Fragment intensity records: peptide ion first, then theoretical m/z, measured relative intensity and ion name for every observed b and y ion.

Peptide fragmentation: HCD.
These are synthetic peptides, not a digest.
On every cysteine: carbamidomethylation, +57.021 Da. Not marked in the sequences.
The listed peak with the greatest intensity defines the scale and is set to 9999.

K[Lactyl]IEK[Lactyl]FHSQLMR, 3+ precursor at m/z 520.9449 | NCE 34
175.119  2810 y_1
306.159  1306 y_2
314.207  1210 b_2
386.200  3025 y_6^2
419.243  1400 y_3
443.250  2012 b_3
459.734  1918 y_7^2
464.250  112 b_6^2
547.302  2156 y_4
559.792  3784 y_8^2
571.796  143 b_8^2
624.314  6899 y_9^2
628.338  113 b_9^2
634.334  9999 y_5
643.366  253 b_4
680.856  3706 y_10^2
771.393  7436 y_6
790.435  64 b_5
918.461  6977 y_7
1118.578  1181 y_8
1247.620  277 y_9

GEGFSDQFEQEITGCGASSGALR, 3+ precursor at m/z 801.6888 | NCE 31
175.119  5141 y_1
187.071  1806 b_2
244.093  2274 b_3
288.203  107 y_2
359.240  97 y_3
391.161  914 b_4
416.262  1340 y_4
439.711  581 y_9^2
478.193  595 b_5
503.294  2134 y_5
590.326  9999 y_6
593.220  555 b_6
661.363  2607 y_7
718.384  6147 y_8
721.279  300 b_7
868.347  1206 b_8
878.415  3283 y_9
935.436  6908 y_10
997.390  421 b_9
1036.484  9516 y_11
1125.448  185 b_10
1149.568  1675 y_12
1254.491  923 b_11
1278.611  197 y_13
1406.669  168 y_14
1535.712  155 y_15

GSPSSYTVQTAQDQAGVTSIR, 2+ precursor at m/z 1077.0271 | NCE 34
175.119  2408 y_1
476.283  3176 y_4
575.351  1753 y_5
632.373  1974 y_6
703.410  1444 y_7
831.468  5683 y_8
946.495  2527 y_9
1074.554  3686 y_10
1145.591  6645 y_11
1246.639  9999 y_12
1374.697  9945 y_13
1473.766  4897 y_14
1574.813  4282 y_15
1737.877  1415 y_16

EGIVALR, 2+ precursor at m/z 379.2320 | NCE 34
175.119  5454 y_1
187.071  1068 b_2
229.658  138 y_4^2
288.203  2406 y_2
300.155  145 b_3
359.240  9999 y_3
458.309  9135 y_4
571.393  979 y_5
628.414  1071 y_6

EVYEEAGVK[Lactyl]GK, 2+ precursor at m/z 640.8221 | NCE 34
147.113  3293 y_1
204.134  5053 y_2
229.118  5039 b_2
404.250  9999 y_3
503.319  771 y_4
560.340  6952 y_5
631.377  7963 y_6
760.420  7900 y_7
877.394  4743 b_8
889.463  5292 y_8
1052.526  7245 y_9

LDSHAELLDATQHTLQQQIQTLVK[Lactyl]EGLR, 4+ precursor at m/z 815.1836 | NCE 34
175.119  7011 y_1
229.118  1527 b_2
288.203  1335 y_2
337.695  1612 y_5^2
345.224  2395 y_3
474.267  1986 y_4
674.383  4292 y_5
766.373  2236 b_7
766.871  2644 b_14^2
773.452  6830 y_6
823.413  1416 b_15^2
886.536  3244 y_7
887.442  4409 b_16^2
951.471  1998 b_17^2
987.583  5932 y_8
1015.500  4577 b_18^2
1115.642  7157 y_9
1132.621  9999 y_19^2
1228.726  2086 y_10
1367.740  1520 y_23^2

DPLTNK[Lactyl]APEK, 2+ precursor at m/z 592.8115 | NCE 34
147.113  6454 y_1
213.087  9999 b_2
276.155  849 y_2
326.171  6572 b_3
371.193  330 b_6^2
373.208  8232 y_3
427.219  2304 b_4
430.230  1578 y_7^2
444.245  2732 y_4
535.298  557 y_9^2
644.361  1341 y_5
741.378  1277 b_6
758.404  8095 y_6
859.452  8442 y_7
972.536  2239 y_8

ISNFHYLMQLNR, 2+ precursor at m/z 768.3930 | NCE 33
175.119  1691 y_1
201.123  828 b_2
289.162  657 y_2
315.166  1105 b_3
402.246  649 y_3
530.305  1039 y_4
537.779  2517 y_8^2
599.294  1155 b_5
611.313  469 y_9^2
661.345  2357 y_5
668.335  414 y_10^2
711.851  1616 y_11^2
762.357  1315 b_6
774.429  5234 y_6
937.492  9999 y_7
1074.551  4777 y_8
1134.540  416 b_9
1221.620  580 y_9
1335.663  415 y_10
1422.695  357 y_11

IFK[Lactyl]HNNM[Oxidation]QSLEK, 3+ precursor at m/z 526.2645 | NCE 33
147.113  6493 y_1
276.155  3781 y_2
389.239  1888 y_3
413.714  1981 b_6^2
476.271  4902 y_4
558.759  4384 y_9^2
604.330  2079 y_5
658.817  7465 y_10^2
732.351  9999 y_11^2
865.408  1714 y_7
979.451  3608 y_8
1116.510  3083 y_9

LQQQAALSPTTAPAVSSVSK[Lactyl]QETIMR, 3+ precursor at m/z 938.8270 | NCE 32
175.119  8305 y_1
242.150  4211 b_2
306.159  6230 y_2
370.208  3188 b_3
419.243  3894 y_3
489.258  1725 y_7^2
498.267  2149 b_4
520.291  4545 y_4
532.774  429 y_8^2
569.304  3437 b_5
582.308  1406 y_9^2
625.824  215 y_10^2
640.341  4643 b_6
649.334  2885 y_5
718.874  208 y_12^2
753.425  5497 b_7
777.392  6088 y_6
802.919  1653 y_14^2
840.457  3501 b_8
937.510  523 b_9
977.508  3388 y_7
988.012  215 y_18^2
1031.528  352 y_19^2
1038.558  69 b_10
1064.541  9999 y_8
1088.070  65 y_20^2
1123.589  716 y_21^2
1139.605  449 b_11
1163.609  3610 y_9
1210.643  1688 b_12
1250.641  4467 y_10
1320.681  992 b_25^2
1337.673  5043 y_11
1378.733  359 b_14
1436.741  677 y_12
1507.778  730 y_13
1604.831  3413 y_14
1675.868  344 y_15

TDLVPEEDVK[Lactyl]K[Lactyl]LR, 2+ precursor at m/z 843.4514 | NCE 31
175.119  1470 y_1
217.082  3415 b_2
288.203  513 y_2
330.166  8593 b_3
429.234  1304 b_4
488.319  435 y_3
580.812  20 y_8^2
629.338  4426 y_9^2
655.330  123 b_6
678.872  327 y_10^2
688.435  1190 y_4
784.372  141 b_7
787.504  738 y_5
899.399  125 b_8
902.531  876 y_6
1031.573  810 y_7
1160.616  429 y_8
1257.668  9999 y_9
1356.737  276 y_10
1398.700  54 b_11

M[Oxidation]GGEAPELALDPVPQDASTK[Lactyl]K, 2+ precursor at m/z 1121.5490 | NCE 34
147.113  236 y_1
205.064  1514 b_2
262.086  762 b_3
347.229  635 y_2
391.128  1647 b_4
448.277  790 y_3
462.165  1831 b_5
535.309  1109 y_4
559.218  156 b_6
606.346  1356 y_5
688.261  262 b_7
721.373  823 y_6
721.380  823 y_13^2
801.345  701 b_8
849.431  120 y_7
872.382  669 b_9
946.484  9999 y_8
985.466  160 b_10
1045.552  323 y_9
1142.605  6044 y_10
1257.632  1410 y_11
1296.614  128 b_13
1370.716  851 y_12
1441.753  961 y_13
1554.837  410 y_14
1780.933  918 y_16

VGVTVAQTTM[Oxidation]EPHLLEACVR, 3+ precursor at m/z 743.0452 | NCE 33
157.097  5087 b_2
175.119  5395 y_1
256.166  3740 b_3
274.187  777 y_2
357.213  9999 b_4
456.282  2213 b_5
527.319  499 b_6

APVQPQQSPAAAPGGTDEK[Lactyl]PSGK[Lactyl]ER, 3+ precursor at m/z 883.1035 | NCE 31
169.097  917 b_2
175.119  824 y_1
268.166  231 b_3
304.162  660 y_2
373.196  1036 y_6^2
396.224  1689 b_4
473.254  340 y_7^2
504.278  310 y_3
561.299  453 y_4
595.288  99 y_9^2
621.336  309 b_6
645.812  78 y_10^2
648.331  763 y_5
702.834  142 y_12^2
745.384  9999 y_6
749.394  638 b_7
751.360  7323 y_13^2
786.879  365 y_14^2
822.397  357 y_15^2
836.426  2425 b_8
906.442  89 y_17^2
945.500  1416 y_7
951.963  157 b_19^2
1004.516  1096 b_10
1074.543  1811 y_8
1075.553  2013 b_11
1146.590  2063 b_12
1189.570  305 y_9
1190.572  335 y_22^2
1243.643  19 b_13
1290.617  358 y_10
1300.664  77 b_14
1347.639  488 y_11
1357.686  49 b_15
1404.660  1156 y_12
1458.734  104 b_16
1501.713  3059 y_13
1572.750  78 y_14
1573.760  180 b_17
1643.787  177 y_15
1702.803  265 b_18
1811.877  29 y_17